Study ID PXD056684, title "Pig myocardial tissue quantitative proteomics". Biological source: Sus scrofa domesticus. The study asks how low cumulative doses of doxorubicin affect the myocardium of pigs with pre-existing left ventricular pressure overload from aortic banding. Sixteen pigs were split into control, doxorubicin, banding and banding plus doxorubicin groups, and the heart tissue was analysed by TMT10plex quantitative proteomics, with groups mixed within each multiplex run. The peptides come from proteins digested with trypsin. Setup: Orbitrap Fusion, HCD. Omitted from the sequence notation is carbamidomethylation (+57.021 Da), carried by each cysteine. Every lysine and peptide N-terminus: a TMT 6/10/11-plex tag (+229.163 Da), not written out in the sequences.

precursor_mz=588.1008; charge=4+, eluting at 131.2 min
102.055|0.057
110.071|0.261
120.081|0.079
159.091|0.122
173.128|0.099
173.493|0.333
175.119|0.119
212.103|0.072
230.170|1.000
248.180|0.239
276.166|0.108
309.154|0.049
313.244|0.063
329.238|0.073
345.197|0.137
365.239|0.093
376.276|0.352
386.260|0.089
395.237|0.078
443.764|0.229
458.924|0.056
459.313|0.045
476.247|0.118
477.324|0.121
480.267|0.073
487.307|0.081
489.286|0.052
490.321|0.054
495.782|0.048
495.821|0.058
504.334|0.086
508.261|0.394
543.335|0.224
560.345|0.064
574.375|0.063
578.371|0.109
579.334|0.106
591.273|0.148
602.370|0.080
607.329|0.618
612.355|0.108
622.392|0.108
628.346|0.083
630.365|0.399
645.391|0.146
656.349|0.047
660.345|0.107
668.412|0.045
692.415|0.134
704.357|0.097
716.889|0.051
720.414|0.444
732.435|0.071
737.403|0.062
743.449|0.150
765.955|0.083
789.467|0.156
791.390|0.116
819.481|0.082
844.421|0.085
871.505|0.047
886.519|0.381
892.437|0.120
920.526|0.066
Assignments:
ion	m/z
y1	376.276
y2	477.324
y3	578.371
y4	692.415
y5	789.467
y5(2+)	395.237
y6	886.519
y6(2+)	443.764
y7(2+)	622.392
y9(2+)	765.955
b1	345.197
b2	508.261
b3	607.329
b4	720.414
b5	819.481
b6	920.526
b8(2+)	732.435
y2-H2O	459.313
a2	480.267
a3	579.334
int. PN	212.103
int. PPN	309.154
int. TWK	645.391
W immonium	159.091
intact tag	230.170
Leading candidate: DYVIVTWKPPNTTK
Est. probability: 0.99
Molecular formula: C102[13C]12H180N21[15N]3O28
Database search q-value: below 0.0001
Neutral mass: 2348.374 Da
Order not fixed by the main ion series: none
Looks chimeric with: VVDSLQTSLDAETR/3 at m/z 588.32, with y1 175.119, y2 276.166, y4 476.247, b3 543.335, y5 591.273, b4 630.365, y6 704.357, b5 743.449, y7 791.390, b6 871.505, y8 892.437